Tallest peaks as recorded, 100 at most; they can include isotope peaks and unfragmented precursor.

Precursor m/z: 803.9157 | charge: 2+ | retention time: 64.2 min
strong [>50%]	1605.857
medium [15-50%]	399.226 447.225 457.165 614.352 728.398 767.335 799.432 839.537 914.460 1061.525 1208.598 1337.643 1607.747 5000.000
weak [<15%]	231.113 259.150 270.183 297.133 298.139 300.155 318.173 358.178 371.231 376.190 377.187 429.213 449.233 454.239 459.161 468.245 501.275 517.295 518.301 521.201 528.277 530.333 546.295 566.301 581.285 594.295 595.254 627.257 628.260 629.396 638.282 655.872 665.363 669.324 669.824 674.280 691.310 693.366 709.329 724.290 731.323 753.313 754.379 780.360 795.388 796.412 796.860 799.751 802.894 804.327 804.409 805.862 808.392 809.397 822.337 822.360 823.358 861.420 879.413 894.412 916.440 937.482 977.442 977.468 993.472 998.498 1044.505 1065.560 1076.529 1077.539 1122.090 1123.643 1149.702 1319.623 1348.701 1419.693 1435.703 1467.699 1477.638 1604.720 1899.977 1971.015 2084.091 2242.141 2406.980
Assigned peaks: 270.183 = b3, 300.155 = int AVE, 358.178 = int VEF-18, 371.231 = y3-17, 376.190 = int VEF, 399.226 = b4, 447.225 = int AVEF, 468.245 = int PEIQ, 517.295 = y4, 518.301 = a5, 546.295 = b5, 614.352 = y5, 669.324 = y11^2, 669.824 = y11^2 M+1, 693.366 = b6, 728.398 = y6, 754.379 = y13^2, 799.432 = y7, 808.392 = b7, 809.397 = b7 M+1, 861.420 = b8-18, 914.460 = y8, 993.472 = b9, 1044.505 = y9-17, 1061.525 = y9, 1208.598 = y10, 1319.623 = y11-18, 1337.643 = y11, 1419.693 = y12-17
Matches: {"VAVEFFDANPEIQK": "99%"}
PTMs: none
Precursor error: +8.1 ppm
Bonds covered: 9 of 13
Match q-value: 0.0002
Measured neutral mass: 1605.817 Da
Order not shown by the fragments: A2-V3, E11-K14

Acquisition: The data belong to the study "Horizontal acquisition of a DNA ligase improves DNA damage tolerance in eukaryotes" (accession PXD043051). The analysed material came from Adineta vaga. Sample conditions: material: whole animal soluble protein extract. Proteins were digested with trypsin. Acquired on timsTOF Pro.